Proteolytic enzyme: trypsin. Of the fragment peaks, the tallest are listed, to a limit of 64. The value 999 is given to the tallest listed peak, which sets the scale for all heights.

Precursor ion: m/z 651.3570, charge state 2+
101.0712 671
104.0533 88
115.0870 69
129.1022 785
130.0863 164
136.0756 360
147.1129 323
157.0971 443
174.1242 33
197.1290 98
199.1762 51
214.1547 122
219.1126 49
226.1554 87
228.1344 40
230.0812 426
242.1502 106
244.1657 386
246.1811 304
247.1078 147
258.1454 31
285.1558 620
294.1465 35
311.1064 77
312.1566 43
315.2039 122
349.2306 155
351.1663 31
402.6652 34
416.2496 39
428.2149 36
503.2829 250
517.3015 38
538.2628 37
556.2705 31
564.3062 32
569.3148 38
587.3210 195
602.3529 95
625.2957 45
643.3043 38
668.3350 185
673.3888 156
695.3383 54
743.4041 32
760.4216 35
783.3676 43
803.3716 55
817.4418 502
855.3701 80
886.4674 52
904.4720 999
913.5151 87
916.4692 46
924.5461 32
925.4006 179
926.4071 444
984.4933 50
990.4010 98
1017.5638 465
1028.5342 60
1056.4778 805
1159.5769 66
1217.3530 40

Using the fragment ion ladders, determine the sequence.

Neutral mass 1300.699 Da (precursor m/z 651.3570, 2+).

y series (read from the C-terminus; start 19.018, water plus a proton):
y1 147.1129: +128.0951 = K
y2 244.1657: +97.0528 = P
y3 315.2039: +71.0382 = A
y4 416.2496: +101.0457 = T
y5 503.2829: +87.0333 = S
y6 602.3529: +99.0700 = V
y7 673.3888: +71.0359 = A
y8 760.4216: +87.0328 = S
y9 817.4418: +57.0202 = G
y10 904.4720: +87.0302 = S
y11 1017.5638: +113.0918 = L/I
Mass difference, last y ion to MH+: 284.14 = a gap, perhaps F + H, or Q + R

The b ladder begins at 1.007 (a proton) and is read from the N-terminus:
b? 157.0971: +156.0898 = a gap, perhaps R, or G + V
b? 285.1558: +128.0587 = Q
b? 886.4674: +601.3116 = a gap, not read here

Together the steps give (156.0898 Da)QLSGSAVSTAPK, with each open stretch written as its mass. I and L are not distinguished.

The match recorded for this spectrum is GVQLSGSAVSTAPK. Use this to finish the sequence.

The gap of 156.0898 is GV, calculated 156.090.
Whole peptide: calculated 1300.699 Da, measured 1300.699.

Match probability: 99%
Interpreted peaks: 101.0712 imm(Q); 129.1022 a2; 130.0863 y1-NH3; 147.1129 y1; 157.0971 b2; 214.1547 int(QL-CO); 226.1554 y2-H2O; 228.1344 int(VQ); 242.1502 int(QL); 244.1657 y2; 258.1454 int(LSG); 285.1558 b3; 315.2039 y3; 416.2496 y4; 503.2829 y5; 564.3062 y12-H2O²⁺; 602.3529 y6; 673.3888 y7; 760.4216 y8; 817.4418 y9; 886.4674 b10; 904.4720 y10; 1017.5638 y11